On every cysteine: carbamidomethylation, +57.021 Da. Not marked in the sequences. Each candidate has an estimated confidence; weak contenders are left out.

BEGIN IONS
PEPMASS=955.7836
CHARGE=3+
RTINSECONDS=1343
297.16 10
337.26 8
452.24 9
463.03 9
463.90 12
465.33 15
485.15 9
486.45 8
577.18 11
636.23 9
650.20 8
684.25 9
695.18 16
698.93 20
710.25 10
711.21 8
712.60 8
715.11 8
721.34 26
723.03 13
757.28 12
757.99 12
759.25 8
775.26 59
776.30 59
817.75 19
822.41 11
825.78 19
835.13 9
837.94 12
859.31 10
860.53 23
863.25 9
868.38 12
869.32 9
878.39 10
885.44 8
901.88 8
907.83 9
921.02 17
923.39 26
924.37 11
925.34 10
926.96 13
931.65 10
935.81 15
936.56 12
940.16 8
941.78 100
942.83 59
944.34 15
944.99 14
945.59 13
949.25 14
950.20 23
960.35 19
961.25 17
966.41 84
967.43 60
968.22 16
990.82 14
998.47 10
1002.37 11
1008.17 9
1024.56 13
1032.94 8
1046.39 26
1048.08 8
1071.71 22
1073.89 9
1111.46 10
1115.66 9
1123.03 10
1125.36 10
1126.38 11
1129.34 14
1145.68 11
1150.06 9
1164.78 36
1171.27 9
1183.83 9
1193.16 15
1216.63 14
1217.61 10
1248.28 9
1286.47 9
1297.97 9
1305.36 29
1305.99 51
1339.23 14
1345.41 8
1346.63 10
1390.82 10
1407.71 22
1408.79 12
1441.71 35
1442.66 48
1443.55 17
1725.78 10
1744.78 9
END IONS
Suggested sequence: [Carbamyl]-GRPQGPSQDSSRQPQAGQGQPSQSGSGR
Confidence: less likely
Observed mass: 2864.329 Da
Marked peaks: [(966.41, "b9"), (967.43, "b9 M+1"), (775.26, "y8"), (1441.71, "y15"), (1305.36, "y26²⁺"), (721.34, "y15²⁺"), (1046.39, "b20²⁺"), (960.35, "y10"), (1216.63, "y13"), (757.28, "y8-H2O"), (1145.68, "y12"), (1217.61, "y13 M+1"), (1725.78, "y17"), (1008.17, "y20²⁺"), (1115.66, "y22²⁺"), (636.23, "b6"), (863.25, "y17²⁺"), (452.24, "y9²⁺"), (463.03, "y5"), (759.25, "b22³⁺"), (715.11, "y21³⁺"), (337.26, "b3-NH3"), (885.44, "y9-H2O")]

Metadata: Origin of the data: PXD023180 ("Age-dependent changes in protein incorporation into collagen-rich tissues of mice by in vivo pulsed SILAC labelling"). Sample: Mus musculus. Sample conditions: treatment: pulsed SILAC heavy lysine diet. The proteins were cleaved with trypsin. Fragmentation = CID. Low-resolution MS/MS; allow 0.5 m/z on fragment masses.